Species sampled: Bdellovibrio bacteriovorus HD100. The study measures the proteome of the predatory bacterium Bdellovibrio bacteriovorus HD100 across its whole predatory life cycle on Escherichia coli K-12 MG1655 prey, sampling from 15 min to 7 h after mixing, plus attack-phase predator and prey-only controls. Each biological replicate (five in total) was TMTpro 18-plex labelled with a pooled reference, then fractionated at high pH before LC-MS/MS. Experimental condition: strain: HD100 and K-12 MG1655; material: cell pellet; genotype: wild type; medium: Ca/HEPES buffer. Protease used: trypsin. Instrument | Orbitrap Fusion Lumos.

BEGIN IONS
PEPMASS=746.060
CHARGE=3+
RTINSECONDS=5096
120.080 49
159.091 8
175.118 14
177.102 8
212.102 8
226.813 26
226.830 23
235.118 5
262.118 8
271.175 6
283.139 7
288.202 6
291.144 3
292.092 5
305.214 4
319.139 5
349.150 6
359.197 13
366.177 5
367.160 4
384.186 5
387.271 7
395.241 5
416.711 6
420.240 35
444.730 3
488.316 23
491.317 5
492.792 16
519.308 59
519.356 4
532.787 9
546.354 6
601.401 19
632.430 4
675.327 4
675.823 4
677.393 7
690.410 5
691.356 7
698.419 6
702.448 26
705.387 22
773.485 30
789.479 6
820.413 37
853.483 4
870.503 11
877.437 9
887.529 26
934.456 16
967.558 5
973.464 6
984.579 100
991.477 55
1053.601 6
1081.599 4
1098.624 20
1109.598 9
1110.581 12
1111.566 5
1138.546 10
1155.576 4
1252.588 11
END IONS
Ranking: {"[TMTpro]-DVWDGGGFNPNATLTVLR": "99%"}
Elemental formula: C94[13C]7H155N25[15N]2O30
Calculated monoisotopic mass: 2235.1609 Da
Organism: Bdellovibrio bacteriovorus
Observed mass: 2235.158 Da
Order not fixed by the main ion series: none
Annotation:
984.579,y9
519.308,b2
991.477,b7
120.080,immonium F
820.413,b4
420.240,b1
773.485,y7
887.529,y8
702.448,y6
488.316,y4
705.387,b3
1098.624,y10
601.401,y5
934.456,b6
492.792,y9++
175.118,y1
870.503,y8-NH3
1252.588,b9
1138.546,b8
877.437,b5
262.118,internal FN
212.102,internal NP
159.091,immonium W
283.139,internal PNA
387.271,y3
677.393,a3
973.464,b7-H2O
271.175,y2-NH3
288.202,y2
967.558,y9-NH3
319.139,internal GFN
491.317,a2
384.186,internal PNAT
305.214,whole tag
1081.599,y10-NH3